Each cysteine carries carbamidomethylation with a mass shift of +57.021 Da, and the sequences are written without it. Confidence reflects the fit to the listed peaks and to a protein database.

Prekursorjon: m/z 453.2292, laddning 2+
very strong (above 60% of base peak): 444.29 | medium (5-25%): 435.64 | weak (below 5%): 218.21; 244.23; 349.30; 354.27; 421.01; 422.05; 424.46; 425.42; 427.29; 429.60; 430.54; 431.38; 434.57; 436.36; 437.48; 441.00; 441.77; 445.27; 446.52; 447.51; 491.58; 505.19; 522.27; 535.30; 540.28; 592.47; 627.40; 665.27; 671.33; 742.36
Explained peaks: y3 +MAK at 349.30; y5 +SV at 535.30; b4-NH3 at 354.27; precursor-H2O++ at 444.29
Rank 1: QGGQSVMAK [90%]
Mods: none | Mass error: +0.2 ppm | Bond coverage: 2 of 8 | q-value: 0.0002 | Neutral mass: 904.444 Da | Stretches of unproven order: Q1-Q4, S5-V6, M7-K9

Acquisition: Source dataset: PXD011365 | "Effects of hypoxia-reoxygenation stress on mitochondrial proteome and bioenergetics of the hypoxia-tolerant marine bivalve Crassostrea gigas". The specimen is from Magallana gigas. Enzymatic digestion was performed using trypsin. Fragment m/z values are accurate only to about 0.5.